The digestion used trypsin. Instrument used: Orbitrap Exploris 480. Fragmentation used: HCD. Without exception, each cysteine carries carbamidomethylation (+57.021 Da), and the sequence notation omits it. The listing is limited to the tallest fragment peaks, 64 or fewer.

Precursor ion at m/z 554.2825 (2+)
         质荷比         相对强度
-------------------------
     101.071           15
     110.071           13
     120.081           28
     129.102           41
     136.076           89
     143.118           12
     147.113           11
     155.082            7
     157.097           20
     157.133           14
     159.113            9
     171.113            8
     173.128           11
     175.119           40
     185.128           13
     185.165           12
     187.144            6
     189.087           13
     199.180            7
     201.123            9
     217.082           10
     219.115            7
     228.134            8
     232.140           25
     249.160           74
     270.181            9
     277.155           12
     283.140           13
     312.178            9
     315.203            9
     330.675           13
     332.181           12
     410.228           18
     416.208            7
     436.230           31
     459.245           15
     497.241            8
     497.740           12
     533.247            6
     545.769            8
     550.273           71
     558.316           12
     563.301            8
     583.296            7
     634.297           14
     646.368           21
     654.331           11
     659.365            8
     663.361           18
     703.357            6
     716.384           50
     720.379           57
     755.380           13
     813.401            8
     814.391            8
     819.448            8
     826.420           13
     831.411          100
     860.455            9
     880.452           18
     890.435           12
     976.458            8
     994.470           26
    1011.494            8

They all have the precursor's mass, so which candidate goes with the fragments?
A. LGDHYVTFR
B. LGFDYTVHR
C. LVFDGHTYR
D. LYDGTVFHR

D.

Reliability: very high, 99%
Interpreted peaks: 175.119 [y1]; 312.178 [y2]; 459.245 [y3]; 558.316 [y4]; 659.365 [y5]; 716.384 [y6]; 831.411 [y7]; 416.208 [y7^2]; 994.470 [y8]; 497.740 [y8^2]; 277.155 [b2]; 813.401 [y7-H2O]; 814.391 [y7-NH3]; 976.458 [y8-H2O]; 249.160 [a2]; 545.769 [prec-NH3^2]; 173.128 [int TV-CO]; 201.123 [int TV]; 110.071 [immonium H]; 120.081 [immonium F]; 136.076 [immonium Y]